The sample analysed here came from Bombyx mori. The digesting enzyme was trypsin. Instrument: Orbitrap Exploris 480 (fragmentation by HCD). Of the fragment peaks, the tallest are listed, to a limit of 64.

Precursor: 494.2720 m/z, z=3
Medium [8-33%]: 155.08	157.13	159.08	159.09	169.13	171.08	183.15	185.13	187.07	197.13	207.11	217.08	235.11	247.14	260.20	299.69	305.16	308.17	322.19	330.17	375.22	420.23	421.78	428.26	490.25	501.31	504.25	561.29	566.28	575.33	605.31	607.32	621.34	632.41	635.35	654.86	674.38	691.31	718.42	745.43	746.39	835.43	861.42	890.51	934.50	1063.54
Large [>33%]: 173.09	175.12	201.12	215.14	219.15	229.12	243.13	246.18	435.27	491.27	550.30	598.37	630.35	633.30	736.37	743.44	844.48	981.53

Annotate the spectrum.
155.08 [b2-H2O], 173.09 [b2], 246.18 [y2], 308.17 [internal HGL], 330.17 [internal TDL], 375.22 [y3], 490.25 [y4], 491.27 [y9 2+], 561.29 [y5], 654.86 [y12 2+], 674.38 [y6], 844.48 [y8], 981.53 [y9]

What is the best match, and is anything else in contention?
ATDLVHGLIADEVK (prob. 0.99)

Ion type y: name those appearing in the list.
y2, y3, y4, y5, y6, y8, y9 and y12.

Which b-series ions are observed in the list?
b2.